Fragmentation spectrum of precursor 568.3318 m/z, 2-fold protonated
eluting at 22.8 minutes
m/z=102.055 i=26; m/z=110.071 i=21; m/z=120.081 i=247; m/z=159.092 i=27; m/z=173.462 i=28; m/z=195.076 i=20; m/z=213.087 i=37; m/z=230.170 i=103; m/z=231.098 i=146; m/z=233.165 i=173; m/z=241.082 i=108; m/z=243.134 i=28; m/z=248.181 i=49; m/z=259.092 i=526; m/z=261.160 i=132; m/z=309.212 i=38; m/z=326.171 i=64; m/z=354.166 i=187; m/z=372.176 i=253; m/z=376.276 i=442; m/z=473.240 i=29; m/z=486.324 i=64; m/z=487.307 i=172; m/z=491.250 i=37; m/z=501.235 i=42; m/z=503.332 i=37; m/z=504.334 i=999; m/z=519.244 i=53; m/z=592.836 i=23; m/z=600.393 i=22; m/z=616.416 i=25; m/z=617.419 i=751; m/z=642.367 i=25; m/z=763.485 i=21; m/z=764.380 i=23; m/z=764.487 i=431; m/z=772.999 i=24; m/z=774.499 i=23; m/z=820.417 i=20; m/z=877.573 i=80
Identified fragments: 376.276 is y1, 504.334 is y2, 617.419 is y3, 764.487 is y4, 877.573 is y5, 259.092 is b2, 372.176 is b3, 519.244 is b4, 486.324 is y2-H2O, 487.307 is y2-NH3, 600.393 is y3-NH3, 241.082 is b2-H2O, 354.166 is b3-H2O, 501.235 is b4-H2O, 102.055 is a1, 231.098 is a2, 491.250 is a4, 233.165 is int LF-CO, 243.134 is int EL, 261.160 is int LF, 120.081 is F immonium, 230.170 is cleaved tag
Hits:
1. EELFIQK(tmt) [99%]
PTMs: a TMT 6/10/11-plex tag on K7 | Chemical formula: C50[13C]4H87N10[15N]O15 | Intensity explained: 90% | Cleavages seen: 5 of 6 | Protein match: Serine/threonine-protein phosphatase 2A 56 kDa regulatory subunit delta isoform (PPP2R5D, Q14738) | Residues: 115-121 | Organism: Homo sapiens | Order taken from the database: none

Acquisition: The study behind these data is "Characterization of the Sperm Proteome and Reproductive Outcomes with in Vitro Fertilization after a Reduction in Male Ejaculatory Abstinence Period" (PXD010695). Source organism: Homo sapiens. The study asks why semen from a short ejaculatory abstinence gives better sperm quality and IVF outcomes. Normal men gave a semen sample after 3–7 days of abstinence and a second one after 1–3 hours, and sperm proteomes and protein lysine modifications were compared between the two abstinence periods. Conditions of this sample: material: sperm from semen; clinical group: normal. Protein cleavage by trypsin. Acquisition: HCD on Orbitrap Fusion.